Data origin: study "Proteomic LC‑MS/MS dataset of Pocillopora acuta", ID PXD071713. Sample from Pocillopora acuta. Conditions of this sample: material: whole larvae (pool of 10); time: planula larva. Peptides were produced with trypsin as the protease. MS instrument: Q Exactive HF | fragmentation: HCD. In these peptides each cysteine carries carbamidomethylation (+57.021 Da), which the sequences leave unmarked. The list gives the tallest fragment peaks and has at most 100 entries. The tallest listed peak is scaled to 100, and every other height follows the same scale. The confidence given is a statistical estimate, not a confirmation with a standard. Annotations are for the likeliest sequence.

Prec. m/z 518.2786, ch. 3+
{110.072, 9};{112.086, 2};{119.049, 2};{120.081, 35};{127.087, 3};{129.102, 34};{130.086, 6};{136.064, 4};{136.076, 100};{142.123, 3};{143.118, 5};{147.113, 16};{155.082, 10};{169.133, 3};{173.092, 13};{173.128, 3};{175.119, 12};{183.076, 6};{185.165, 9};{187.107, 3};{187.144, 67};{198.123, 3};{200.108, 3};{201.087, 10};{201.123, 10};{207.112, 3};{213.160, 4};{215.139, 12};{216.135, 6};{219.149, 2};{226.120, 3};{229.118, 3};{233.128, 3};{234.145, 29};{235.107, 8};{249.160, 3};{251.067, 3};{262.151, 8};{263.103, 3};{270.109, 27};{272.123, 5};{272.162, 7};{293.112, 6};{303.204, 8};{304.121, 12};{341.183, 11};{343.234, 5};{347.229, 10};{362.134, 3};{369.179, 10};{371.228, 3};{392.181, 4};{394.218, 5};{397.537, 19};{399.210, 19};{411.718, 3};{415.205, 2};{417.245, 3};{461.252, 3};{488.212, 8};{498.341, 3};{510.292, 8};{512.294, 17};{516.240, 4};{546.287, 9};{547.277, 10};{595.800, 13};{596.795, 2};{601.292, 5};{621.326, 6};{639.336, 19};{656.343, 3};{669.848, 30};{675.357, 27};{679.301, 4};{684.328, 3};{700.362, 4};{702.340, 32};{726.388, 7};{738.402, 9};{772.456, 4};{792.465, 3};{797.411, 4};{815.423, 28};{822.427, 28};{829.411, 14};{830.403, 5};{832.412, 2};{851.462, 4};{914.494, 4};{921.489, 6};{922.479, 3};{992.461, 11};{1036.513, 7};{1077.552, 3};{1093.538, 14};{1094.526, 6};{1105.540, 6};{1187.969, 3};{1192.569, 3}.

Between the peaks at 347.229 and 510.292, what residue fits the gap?
Spacing 163.063 -> tyrosine (Y), residue mass 163.063.

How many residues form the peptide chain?
Length: 13 residues.

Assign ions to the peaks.
147.113 → y1 +K
234.145 → y2 +S
347.229 → y3 +I
510.292 → y4 +Y
639.336 → y5 +E
738.402 → y6 +V
669.848 → y11 2+
726.388 → y12 2+ +I
215.139 → b2 +TI
702.340 → b6
815.423 → b7 +L
914.494 → b8 +V
129.102 → y1-H2O
130.086 → y1-NH3
216.135 → y2-H2O
621.326 → y5-H2O
417.245 → y7-H2O 2+
684.328 → b6-H2O
797.411 → b7-H2O
399.210 → b7-H2O 2+
187.144 → a2
173.128 → int IS-CO
185.165 → int LV-CO
201.123 → int IS
213.160 → int LV
229.118 → int DL
293.112 → int EY
392.181 → int VEY
488.212 → int TRDD
112.086 → imm. R-NH3
136.076 → imm. Y

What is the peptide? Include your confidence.
- TITRDDLVEYISK - 99%

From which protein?
Mitochondrial-processing peptidase subunit beta (pdam_00016064, A0A3M6TVL9, Pocillopora damicornis), residues 216 to 228.

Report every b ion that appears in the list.
b2, b6, b7 and b8.